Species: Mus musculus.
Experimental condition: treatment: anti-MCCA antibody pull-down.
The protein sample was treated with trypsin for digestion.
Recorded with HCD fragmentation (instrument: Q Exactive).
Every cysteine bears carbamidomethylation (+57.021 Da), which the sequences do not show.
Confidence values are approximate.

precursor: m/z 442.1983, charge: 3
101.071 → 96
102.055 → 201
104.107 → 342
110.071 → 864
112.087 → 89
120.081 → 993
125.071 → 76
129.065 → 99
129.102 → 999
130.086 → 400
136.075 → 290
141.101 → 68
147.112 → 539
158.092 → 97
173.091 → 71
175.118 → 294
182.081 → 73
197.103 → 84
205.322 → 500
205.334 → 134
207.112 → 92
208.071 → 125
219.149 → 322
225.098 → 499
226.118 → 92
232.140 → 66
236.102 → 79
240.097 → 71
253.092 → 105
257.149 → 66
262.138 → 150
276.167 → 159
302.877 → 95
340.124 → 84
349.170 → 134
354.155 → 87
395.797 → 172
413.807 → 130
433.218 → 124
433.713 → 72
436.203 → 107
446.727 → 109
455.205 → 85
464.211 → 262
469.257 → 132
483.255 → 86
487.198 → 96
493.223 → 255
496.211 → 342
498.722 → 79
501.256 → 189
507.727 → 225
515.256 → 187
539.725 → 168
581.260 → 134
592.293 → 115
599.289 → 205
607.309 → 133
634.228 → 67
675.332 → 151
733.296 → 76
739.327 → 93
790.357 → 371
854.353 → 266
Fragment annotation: 110.07 (H immonium), 120.08 (F immonium), 129.10 (y(1)-H2O), 130.09 (y(1)-NH3), 147.11 (y(1)), 219.15 (a(2)), 262.14 (y(2)), 340.12 (internal-SHN[Deamidated]), 349.17 (y(3)), 436.20 (y(4)), 464.21 (y(9)-CH4SO++), 493.22 (y(5)), 496.21 (y(9)++), 507.73 (y(10)-CH4SO++), 539.73 (y(10)++), 592.29 (y(6)), 675.33 (y(7)-CH4SO), 733.30 (b(6)), 739.33 (y(7)), 790.36 (y(8)-CH4SO), 854.35 (y(8))
Putative peptide: VFSHN[Deamidated]M[Oxidation]VGSSDK, 99%
Mods: deamidation on N5 and oxidation on M6; Backbone bonds with an ion: 10 of 11; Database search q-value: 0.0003; Species: Mus musculus; Residues whose order the peaks leave open: V1-F2